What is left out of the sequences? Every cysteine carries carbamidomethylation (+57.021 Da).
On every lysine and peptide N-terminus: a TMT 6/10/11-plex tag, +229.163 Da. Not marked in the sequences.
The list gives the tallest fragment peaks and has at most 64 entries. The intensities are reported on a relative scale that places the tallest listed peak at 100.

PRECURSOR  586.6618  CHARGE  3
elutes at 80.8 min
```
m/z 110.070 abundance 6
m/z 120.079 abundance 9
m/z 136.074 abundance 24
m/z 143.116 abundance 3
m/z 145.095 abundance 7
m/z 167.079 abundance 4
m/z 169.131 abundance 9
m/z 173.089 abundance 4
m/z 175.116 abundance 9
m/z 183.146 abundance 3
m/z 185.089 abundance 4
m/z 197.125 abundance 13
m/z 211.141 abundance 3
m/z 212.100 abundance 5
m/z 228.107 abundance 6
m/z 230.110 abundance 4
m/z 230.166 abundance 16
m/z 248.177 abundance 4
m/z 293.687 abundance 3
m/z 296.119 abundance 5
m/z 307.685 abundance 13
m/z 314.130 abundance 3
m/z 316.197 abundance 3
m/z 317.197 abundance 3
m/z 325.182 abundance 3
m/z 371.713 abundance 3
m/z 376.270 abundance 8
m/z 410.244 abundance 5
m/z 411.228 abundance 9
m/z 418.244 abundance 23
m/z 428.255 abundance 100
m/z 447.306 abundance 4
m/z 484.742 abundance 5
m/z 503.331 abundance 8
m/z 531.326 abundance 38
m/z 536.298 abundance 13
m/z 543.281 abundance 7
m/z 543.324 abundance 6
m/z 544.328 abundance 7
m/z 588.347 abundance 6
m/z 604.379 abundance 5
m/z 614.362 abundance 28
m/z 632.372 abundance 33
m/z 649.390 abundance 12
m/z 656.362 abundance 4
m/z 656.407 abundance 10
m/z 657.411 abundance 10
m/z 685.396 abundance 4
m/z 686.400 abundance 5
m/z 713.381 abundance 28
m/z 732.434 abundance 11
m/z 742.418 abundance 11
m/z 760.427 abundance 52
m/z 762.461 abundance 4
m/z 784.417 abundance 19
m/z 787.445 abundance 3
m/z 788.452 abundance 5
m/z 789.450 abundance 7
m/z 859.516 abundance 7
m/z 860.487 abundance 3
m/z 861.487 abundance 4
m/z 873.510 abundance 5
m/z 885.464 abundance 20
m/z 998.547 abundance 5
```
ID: STLTQITAGLDPVGR
Posterior probability: 99%
Chemical formula: C73[13C]4H133N20[15N]O25; Precursor error: -14.2 ppm; Intensity explained: 69%; Bonds covered: 12 of 14; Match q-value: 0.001; Source protein: Guanine nucleotide-binding protein G(I)/G(S)/G(T) subunit beta-2 (Gnb2, P62880); Position in protein: 28-42; Organism: Mus musculus; Cleavage: one end was not made by the enzyme
Explained peaks:
* 428.255 = y4
* 760.427 = b5
* 531.326 = b3
* 632.372 = b4
* 614.362 = b4-H2O
* 713.381 = y7
* 418.244 = b2
* 885.464 = y9
* 784.417 = y8
* 230.166 = intact tag
* 197.125 = internal PV
* 742.418 = b5-H2O
* 732.434 = a5
* 169.131 = internal PV-CO
* 175.116 = y1
* 411.228 = y4-NH3
* 503.331 = a3
* 543.281 = y5
* 145.095 = internal TA-CO
* 212.100 = internal TQ-H2O
* 998.547 = y10
* 410.244 = y4-H2O
* 873.510 = b6
* 604.379 = a4
* 230.110 = internal TQ
* 173.089 = internal TA
* 656.362 = y6
* 317.197 = b1

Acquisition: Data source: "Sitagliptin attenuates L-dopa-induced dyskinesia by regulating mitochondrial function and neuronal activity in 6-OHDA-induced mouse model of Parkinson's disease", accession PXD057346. Species: Mus musculus. Sample details: run type: fraction series; material: striatum; mixed conditions: vehicle + L-dopa and sitagliptin + L-dopa; fraction: fraction 09. Enzyme: trypsin. Peptides were fragmented with HCD and the spectra were recorded on Orbitrap Exploris 240.